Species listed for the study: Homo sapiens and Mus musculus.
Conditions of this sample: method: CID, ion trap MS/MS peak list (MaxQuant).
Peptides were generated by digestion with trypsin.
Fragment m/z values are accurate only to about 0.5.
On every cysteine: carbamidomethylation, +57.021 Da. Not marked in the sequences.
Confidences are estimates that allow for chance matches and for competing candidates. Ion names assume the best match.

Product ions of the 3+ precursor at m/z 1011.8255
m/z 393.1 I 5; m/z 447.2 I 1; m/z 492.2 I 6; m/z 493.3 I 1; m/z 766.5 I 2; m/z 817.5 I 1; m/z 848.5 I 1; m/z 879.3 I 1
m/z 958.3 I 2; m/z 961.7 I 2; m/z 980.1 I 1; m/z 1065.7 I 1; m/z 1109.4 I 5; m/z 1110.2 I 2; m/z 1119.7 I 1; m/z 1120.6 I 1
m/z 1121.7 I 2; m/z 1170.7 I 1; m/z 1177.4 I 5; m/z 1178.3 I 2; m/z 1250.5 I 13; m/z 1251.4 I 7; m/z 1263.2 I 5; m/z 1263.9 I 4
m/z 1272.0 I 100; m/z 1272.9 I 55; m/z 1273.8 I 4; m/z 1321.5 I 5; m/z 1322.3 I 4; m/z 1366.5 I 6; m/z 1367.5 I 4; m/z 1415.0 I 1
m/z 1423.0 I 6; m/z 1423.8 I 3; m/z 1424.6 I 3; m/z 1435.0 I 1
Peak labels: nothing assigned
Hits: no confident match